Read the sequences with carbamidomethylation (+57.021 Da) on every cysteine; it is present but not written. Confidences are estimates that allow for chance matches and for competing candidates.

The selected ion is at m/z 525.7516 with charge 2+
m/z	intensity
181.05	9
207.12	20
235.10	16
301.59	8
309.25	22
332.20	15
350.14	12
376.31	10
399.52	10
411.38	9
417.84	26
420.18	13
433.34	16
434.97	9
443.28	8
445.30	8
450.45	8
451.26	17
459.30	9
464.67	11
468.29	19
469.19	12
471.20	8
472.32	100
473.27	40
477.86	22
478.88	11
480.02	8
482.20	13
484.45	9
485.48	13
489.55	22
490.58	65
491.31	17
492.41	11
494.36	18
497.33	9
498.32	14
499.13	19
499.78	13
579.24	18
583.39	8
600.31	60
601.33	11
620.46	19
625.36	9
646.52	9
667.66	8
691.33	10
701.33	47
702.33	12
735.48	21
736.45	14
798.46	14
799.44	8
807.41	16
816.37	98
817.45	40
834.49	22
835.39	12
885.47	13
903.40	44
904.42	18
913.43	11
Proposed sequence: FSDTQYQR(+6.02), 99%
Modified residues: a heavy SILAC label on R8 | Matched intensity: 48% | Bonds covered: 7 of 7 | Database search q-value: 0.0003 | Protein: Serine-protein kinase ATM (ATM, Q13315) | Neutral mass: 1049.489 Da | Residues whose order the peaks leave open: none
Fragment ions: y1 = 181.05, a2 = 207.12, b2 = 235.10, y2 = 309.25, b3-H2O = 332.20, b3 = 350.14, b4 = 451.26, y3 = 472.32, y3 M+1 = 473.27, b5 = 579.24, y4 = 600.31, y4 M+1 = 601.33, y5 = 701.33, y5 M+1 = 702.33, y6 = 816.37, y6 M+1 = 817.45, y7 = 903.40, y7 M+1 = 904.42

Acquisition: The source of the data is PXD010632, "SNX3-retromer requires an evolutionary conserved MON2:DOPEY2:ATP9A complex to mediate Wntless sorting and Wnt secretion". The sample analysed here came from Homo sapiens. Sample conditions: strain: RPE-1; material: cell lysate; extract: GFP nanotrap immunoprecipitation; silac channels: GFP (light), GFP-SNX3 (medium), GFP-SNX12 (heavy). Proteolytic enzyme: trypsin. The fragmentation method was CID, and the measurements were made on LTQ Orbitrap Velos. Fragments were measured at unit resolution, so match them within 0.5 m/z.